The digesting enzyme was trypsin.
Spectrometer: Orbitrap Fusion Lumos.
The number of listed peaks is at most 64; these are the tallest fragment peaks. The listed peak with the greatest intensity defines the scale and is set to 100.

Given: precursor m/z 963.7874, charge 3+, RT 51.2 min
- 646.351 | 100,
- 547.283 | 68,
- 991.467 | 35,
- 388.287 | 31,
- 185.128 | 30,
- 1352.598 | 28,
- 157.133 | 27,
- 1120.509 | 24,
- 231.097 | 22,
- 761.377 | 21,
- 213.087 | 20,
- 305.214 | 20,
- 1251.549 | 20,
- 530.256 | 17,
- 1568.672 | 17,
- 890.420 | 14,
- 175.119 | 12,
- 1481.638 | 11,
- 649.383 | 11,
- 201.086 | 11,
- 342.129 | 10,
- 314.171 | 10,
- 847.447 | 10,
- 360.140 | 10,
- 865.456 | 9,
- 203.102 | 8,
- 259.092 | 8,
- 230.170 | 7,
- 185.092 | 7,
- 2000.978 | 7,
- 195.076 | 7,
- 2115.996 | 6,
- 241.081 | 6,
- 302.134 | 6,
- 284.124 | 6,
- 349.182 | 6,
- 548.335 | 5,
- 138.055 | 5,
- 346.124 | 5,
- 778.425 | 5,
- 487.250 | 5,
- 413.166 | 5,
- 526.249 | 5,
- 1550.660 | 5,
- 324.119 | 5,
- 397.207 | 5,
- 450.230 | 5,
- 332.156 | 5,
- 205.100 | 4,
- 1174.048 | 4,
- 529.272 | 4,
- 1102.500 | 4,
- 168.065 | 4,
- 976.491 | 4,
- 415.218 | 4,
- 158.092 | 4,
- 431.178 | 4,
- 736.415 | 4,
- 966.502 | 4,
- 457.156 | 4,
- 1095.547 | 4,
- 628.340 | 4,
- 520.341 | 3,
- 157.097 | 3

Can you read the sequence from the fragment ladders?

Neutral mass 2888.340 Da (precursor m/z 963.7874, 3+).

For the y series, read from the C-terminus and start from water plus a proton (19.018):
y1 175.119: +156.101 = R
y3 349.182: +174.063 = perhaps S + S
y4 450.230: +101.048 = T
y5 547.283: +97.053 = P
y6 646.351: +99.068 = V
y7 761.377: +115.026 = D
y8 890.420: +129.043 = E
y9 991.467: +101.047 = T
y10 1120.509: +129.042 = E
y11 1251.549: +131.040 = M
y12 1352.598: +101.049 = T
y13 1481.638: +129.040 = E
y14 1568.672: +87.034 = S
y15 2000.978: +432.306 = K(+304.21)
y16 2115.996: +115.018 = D
From the final y ion to the whole peptide (MH+): 773.35 = an unread stretch

b series | from N-terminus | start H+ (1.007):
b2 185.128: +184.121 = possibly A + L/I (order not shown)
b3 314.171: +129.043 = E
b4 415.218: +101.047 = T

Given the precursor mass, the b ion at 415.218 and the y ion at 2115.996 break bonds that are 359.14 apart: an unread stretch

From these steps alone: [184.121 Da]ET[359.14 Da]DK(tmtpro)SETMETEDVPT[174.063 Da]R.

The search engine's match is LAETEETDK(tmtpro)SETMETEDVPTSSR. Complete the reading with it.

Gap 184.121 -> LA (184.121)
Gap 359.14 -> EET (359.133)
Gap 174.063 -> SS (174.064)
Peptide mass: 2888.341 Da (calculated).

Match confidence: 0.99
Ions assigned:
| m/z | ion |
|---|---|
| 157.13 | a(2) |
| 158.09 | y(1)-17 |
| 175.12 | y(1) |
| 185.13 | b(2) |
| 201.09 | AE internal |
| 203.10 | ET-28 internal |
| 213.09 | ET-18 internal |
| 231.10 | ET internal |
| 241.08 | EE-18 internal |
| 259.09 | EE internal |
| 284.12 | AET-18 internal |
| 302.13 | AET internal |
| 305.21 | tag ion |
| 314.17 | b(3) |
| 332.16 | y(3)-17 |
| 342.13 | ETE-18 internal |
| 346.12 | ETD internal |
| 349.18 | y(3) |
| 360.14 | ETE internal |
| 397.21 | b(4)-18 |
| 415.22 | b(4) |
| 431.18 | AETE internal |
| 450.23 | y(4) |
| 520.34 | K(tmtpro)S internal |
| 526.25 | b(5)-18 |
| 529.27 | y(5)-18 |
| 530.26 | y(5)-17 |
| 547.28 | y(5) |
| 548.34 | DK(tmtpro) internal |
| 628.34 | y(6)-18 |
| 646.35 | y(6) |
| 649.38 | TDK(tmtpro) internal |
| 736.42 | TDK(tmtpro)S internal |
| 761.38 | y(7) |
| 778.43 | ETDK(tmtpro) internal |
| 890.42 | y(8) |
| 991.47 | y(9) |
| 1102.50 | y(10)-18 |
| 1120.51 | y(10) |
| 1251.55 | y(11) |
| 1352.60 | y(12) |
| 1481.64 | y(13) |
| 1550.66 | y(14)-18 |
| 1568.67 | y(14) |
| 2000.98 | y(15) |
| 2116.00 | y(16) |